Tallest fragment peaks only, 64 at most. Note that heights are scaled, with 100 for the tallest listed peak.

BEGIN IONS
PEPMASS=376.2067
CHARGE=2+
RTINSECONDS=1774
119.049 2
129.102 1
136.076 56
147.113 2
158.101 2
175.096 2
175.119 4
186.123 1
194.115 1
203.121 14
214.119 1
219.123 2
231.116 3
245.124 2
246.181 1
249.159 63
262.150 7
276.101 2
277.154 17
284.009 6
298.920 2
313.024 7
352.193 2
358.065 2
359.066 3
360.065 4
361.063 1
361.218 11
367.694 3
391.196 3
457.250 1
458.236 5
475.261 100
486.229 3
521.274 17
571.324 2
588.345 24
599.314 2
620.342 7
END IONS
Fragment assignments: 175.119: y1 | 262.150: y2 | 361.218: y3 | 475.261: y4 | 588.345: y5 | 277.154: b2 | 391.196: b3 | 245.124: y2-NH3 | 457.250: y4-H2O | 458.236: y4-NH3 | 571.324: y5-NH3 | 249.159: a2 | 367.694: p-NH3++ | 186.123: internal NV-CO | 214.119: internal NV | 136.076: imm Y
Candidate: YLNVSR (very high, 99%)
Mods: none
Elemental formula: C33H54N10O10
Monoisotopic mass: 750.4024 Da
Mass error: -4.8 ppm
Bonds covered: 5 of 5
Observed mass: 750.399 Da
Order taken from the database: none

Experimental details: The sample is from Homo sapiens. Fragmentation mode: HCD.